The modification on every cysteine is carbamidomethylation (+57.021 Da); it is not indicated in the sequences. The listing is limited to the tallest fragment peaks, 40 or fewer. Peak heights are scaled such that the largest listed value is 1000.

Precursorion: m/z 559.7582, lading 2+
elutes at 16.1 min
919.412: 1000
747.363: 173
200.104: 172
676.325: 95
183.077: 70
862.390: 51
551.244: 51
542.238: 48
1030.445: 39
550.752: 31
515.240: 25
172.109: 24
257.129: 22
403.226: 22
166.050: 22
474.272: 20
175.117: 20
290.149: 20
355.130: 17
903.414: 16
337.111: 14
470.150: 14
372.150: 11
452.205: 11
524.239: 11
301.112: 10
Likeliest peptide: AQGDADSALDR 99%
PTMs: none
Calculated mass: 1117.5000 Da
Precursor error: +1.7 ppm
Explained intensity: 94%
Bond coverage: 9 of 10
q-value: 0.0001
Precursor neutral mass: 1117.502 Da
Order not fixed by the main ion series: D6-S7
Fragment annotation:
- 175.117: y1
- 290.149: y2
- 403.226: y3
- 474.272: y4
- 676.325: y6
- 747.363: y7
- 862.390: y8
- 919.412: y9
- 524.239: y10^2+
- 200.104: b2
- 257.129: b3
- 372.150: b4
- 1030.445: y10-NH3
- 515.240: y10-H2O^2+
- 183.077: b2-NH3
- 355.130: b4-NH3
- 172.109: a2
- 550.752: p-H2O^2+
- 551.244: p-NH3^2+
- 301.112: internal-QGD

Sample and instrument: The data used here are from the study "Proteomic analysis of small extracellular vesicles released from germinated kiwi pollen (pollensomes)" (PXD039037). Sample source (organism): Actinidia chinensis. Sample details: material: extracellular vesicles from pollen; treatment: germinated pollen; medium: germination medium (10% sucrose, boric acid, calcium nitrate). Proteins were digested with trypsin. Instrument = TripleTOF 6600.